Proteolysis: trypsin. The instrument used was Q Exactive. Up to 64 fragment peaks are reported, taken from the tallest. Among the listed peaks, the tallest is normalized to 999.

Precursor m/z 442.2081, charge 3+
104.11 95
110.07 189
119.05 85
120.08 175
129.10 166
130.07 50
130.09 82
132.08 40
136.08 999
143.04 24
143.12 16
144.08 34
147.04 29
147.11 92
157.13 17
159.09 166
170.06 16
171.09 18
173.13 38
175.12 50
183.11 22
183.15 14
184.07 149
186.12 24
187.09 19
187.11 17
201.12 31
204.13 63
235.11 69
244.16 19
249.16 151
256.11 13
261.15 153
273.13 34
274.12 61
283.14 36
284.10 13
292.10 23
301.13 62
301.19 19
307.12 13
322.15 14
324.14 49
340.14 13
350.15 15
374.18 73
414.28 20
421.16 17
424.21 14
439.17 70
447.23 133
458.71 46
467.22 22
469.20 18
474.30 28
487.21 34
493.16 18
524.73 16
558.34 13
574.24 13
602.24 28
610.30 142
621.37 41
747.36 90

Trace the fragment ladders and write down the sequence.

The 3+ precursor at m/z 442.2081 corresponds to a neutral mass of 1323.602 Da.

y series from the C-terminal end, starting value H2O + H+ (19.018):
y1 147.11: +128.09 = K
y2 204.13: +57.02 = G
y3 261.15: +57.02 = G
y4 447.23: +186.08 = W
y5 610.30: +163.07 = Y
y6 747.36: +137.06 = H
Last y -> MH+ (whole peptide): 577.25 = a stretch of undetermined residues

Result: [gap 577.25]HYWGGK, incomplete where a mass is shown.

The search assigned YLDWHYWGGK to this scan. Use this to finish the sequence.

577.25: YLDW, 577.254 by calculation
Peptide mass: 1323.604 Da (calculated).

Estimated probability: 99%
Fragment assignments:
| m/z | ion |
|---|---|
| 110.07 | immonium H |
| 129.10 | y1-H2O+ |
| 130.09 | y1-NH3+ |
| 136.08 | immonium Y |
| 147.11 | y1+ |
| 159.09 | immonium W |
| 186.12 | y2-H2O+ |
| 187.11 | y2-NH3+ |
| 204.13 | y2+ |
| 249.16 | a2+ |
| 261.15 | y3+ |
| 273.13 | internal HY-CO |
| 301.13 | internal HY |
| 322.15 | internal YW-CO |
| 324.14 | internal WH |
| 350.15 | internal YW |
| 374.18 | y6++ |
| 439.17 | internal DWH |
| 447.23 | y4+ |
| 458.71 | y7-NH3++ |
| 467.22 | y7++ |
| 487.21 | internal WHY |
| 524.73 | y8++ |
| 602.24 | internal DWHY |
| 610.30 | y5+ |
| 747.36 | y6+ |